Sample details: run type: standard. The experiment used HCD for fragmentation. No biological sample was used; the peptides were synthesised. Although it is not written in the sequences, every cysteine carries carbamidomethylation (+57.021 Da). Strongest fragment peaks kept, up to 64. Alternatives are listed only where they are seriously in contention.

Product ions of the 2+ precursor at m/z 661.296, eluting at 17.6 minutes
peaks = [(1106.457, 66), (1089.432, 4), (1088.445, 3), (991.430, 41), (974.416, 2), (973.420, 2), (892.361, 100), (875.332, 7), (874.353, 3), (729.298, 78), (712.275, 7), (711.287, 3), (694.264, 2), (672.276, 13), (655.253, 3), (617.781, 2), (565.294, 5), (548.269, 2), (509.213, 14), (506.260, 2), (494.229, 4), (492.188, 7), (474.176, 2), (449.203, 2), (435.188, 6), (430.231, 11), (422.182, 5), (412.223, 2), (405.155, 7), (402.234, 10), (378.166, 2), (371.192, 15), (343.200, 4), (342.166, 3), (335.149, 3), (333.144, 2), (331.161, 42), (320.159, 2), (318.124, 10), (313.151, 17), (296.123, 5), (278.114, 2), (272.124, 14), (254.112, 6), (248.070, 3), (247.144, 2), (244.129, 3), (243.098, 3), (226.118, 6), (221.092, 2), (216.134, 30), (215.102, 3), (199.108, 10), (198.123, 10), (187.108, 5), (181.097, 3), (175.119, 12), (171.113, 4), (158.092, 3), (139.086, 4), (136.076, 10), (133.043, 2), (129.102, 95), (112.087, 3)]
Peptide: SKDVYGYSSCR, probability 99%
Elemental formula: C55H84N16O20S
Calculated monoisotopic mass: 1320.5769 Da
Bond coverage: 10 of 10
Peak assignments:
m/z 175.119: y1
m/z 335.149: y2
m/z 422.182: y3
m/z 509.213: y4
m/z 672.276: y5
m/z 729.298: y6
m/z 892.361: y7
m/z 991.430: y8
m/z 1106.457: y9
m/z 617.781: y10(2+)
m/z 216.134: b2
m/z 331.161: b3
m/z 430.231: b4
m/z 494.229: b9(2+)
m/z 158.092: y1-NH3
m/z 318.124: y2-NH3
m/z 405.155: y3-NH3
m/z 492.188: y4-NH3
m/z 655.253: y5-NH3
m/z 711.287: y6-H2O
m/z 712.275: y6-NH3
m/z 874.353: y7-H2O
m/z 875.332: y7-NH3
m/z 973.420: y8-H2O
m/z 1088.445: y9-H2O
m/z 1089.432: y9-NH3
m/z 198.123: b2-H2O
m/z 199.108: b2-NH3
m/z 313.151: b3-H2O
m/z 412.223: b4-H2O
m/z 402.234: a4
m/z 187.108: internal DV-CO
m/z 215.102: internal DV
m/z 221.092: internal YG
m/z 244.129: internal KD
m/z 248.070: internal SC
m/z 320.159: internal VYG
m/z 343.200: internal KDV
m/z 378.166: internal DVY
m/z 435.188: internal DVYG
m/z 506.260: internal KDVY
m/z 112.087: R-NH3 immonium
m/z 133.043: C(cam) immonium
m/z 136.076: Y immonium